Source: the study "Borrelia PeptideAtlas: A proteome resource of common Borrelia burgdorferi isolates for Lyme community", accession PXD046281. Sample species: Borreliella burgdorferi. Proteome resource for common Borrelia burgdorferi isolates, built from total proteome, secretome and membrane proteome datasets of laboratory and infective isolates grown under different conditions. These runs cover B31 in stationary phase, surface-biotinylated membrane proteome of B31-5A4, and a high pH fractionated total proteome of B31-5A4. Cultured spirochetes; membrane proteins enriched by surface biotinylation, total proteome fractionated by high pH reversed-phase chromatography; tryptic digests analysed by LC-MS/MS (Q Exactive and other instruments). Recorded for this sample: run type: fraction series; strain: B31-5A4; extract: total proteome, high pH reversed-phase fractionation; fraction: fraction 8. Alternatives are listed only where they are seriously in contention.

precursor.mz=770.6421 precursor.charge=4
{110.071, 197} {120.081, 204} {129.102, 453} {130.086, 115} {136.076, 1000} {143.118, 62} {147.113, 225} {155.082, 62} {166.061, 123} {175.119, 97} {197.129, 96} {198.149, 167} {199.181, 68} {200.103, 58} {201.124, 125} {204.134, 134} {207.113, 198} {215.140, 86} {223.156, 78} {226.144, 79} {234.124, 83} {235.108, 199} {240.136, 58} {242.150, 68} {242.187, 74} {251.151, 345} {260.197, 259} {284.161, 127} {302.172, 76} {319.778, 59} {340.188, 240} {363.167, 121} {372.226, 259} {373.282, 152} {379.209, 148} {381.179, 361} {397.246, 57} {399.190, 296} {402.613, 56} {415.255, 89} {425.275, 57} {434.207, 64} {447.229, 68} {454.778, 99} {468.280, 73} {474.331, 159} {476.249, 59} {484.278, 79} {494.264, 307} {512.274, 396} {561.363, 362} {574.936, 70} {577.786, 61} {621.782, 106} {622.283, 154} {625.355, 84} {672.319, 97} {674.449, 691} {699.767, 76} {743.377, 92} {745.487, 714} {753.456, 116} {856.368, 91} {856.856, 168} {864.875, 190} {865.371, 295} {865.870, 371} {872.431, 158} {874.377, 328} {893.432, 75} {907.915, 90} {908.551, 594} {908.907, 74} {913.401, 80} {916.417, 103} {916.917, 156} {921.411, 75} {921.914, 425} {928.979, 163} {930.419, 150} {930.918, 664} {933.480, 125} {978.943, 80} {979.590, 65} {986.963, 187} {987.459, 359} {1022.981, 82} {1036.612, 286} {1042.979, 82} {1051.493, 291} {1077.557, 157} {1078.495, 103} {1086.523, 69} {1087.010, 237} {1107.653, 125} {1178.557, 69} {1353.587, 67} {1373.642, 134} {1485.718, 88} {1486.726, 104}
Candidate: IHQNN(+0.98)GLDTENNHNGSLLAGAYAISTLIK (moderate, 70%); IHQNNGLDTENNHN(+0.98)GSLLAGAYAISTLIK (very low, 10%); IHQN(+0.98)NGLDTENNHNGSLLAGAYAISTLIK (very low, 10%)
The peaks do not settle the modification site.
Assigned peaks (first sequence): {"110.07": "imm H", "129.10": "y1-H2O", "130.09": "y1-NH3", "136.08": "imm Y", "147.11": "y1", "197.13": "internal TL-H2O", "200.10": "internal AGA", "201.12": "internal SL", "207.11": "internal AY-CO", "215.14": "internal TL", "223.16": "a2", "235.11": "internal AY", "242.15": "internal LAG", "242.19": "y2-H2O", "251.15": "b2", "260.20": "y2", "284.16": "internal IST-H2O", "302.17": "internal IST", "363.17": "internal AGAY", "373.28": "y3", "379.21": "b3", "381.18": "b7-NH3++", "415.26": "internal ISTL", "454.78": "y8++", "474.33": "y4", "561.36": "y5", "674.45": "y6", "745.49": "y7", "864.88": "b16-H2O++", "865.37": "b16-NH3++", "865.87": "b16-NH3++ isotope", "908.55": "y8", "921.41": "b17-H2O++", "921.91": "b17-NH3++", "930.42": "b17++", "979.59": "y9", "986.96": "b18++", "987.46": "b18++ isotope", "1036.61": "y10", "1086.52": "b21++", "1107.65": "y11"}